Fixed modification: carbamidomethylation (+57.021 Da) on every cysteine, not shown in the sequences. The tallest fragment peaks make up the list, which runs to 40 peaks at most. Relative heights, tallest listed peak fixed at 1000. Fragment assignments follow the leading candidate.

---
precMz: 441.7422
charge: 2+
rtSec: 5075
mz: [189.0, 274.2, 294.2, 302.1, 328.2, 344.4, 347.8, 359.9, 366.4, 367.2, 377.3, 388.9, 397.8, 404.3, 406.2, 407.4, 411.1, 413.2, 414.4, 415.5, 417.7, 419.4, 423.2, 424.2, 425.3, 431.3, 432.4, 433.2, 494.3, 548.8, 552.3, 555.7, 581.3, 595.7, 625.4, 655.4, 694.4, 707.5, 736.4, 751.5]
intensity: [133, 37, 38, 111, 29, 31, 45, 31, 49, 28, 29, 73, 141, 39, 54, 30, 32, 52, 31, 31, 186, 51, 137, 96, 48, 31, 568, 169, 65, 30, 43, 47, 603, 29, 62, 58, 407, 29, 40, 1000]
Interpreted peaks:
294.2 y2 +FK
494.3 y4 +SL
581.3 y5 +S
694.4 y6 +I
347.8 y6^2
751.5 y7 +G
189.0 b2 +MG
302.1 b3 +I
736.4 b7
274.2 a3
432.4 precursor-H2O^2
Leading candidate: MGISSLFK, 0.99
Modifications: none; Chemical formula: C40H67N9O11S; Monoisotopic mass: 881.4681 Da; Mass error: +2.0 ppm; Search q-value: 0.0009; Source protein: Multidrug resistance ABC transporter ATP-binding/permease protein BmrA (bmrA, O06967); Stretches of unproven order: S5-L6

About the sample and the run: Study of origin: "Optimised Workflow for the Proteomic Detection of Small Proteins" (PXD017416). Material from Bacillus subtilis subsp. subtilis str. 168 was analysed. Sample conditions: strain: 168 trp+; material: cells; extract: trypsin digest; method: LTQ Orbitrap Elite, CID. Cleavage enzyme: trypsin. Fragmentation type: CID. The fragment scans are low resolution (about ±0.5 m/z).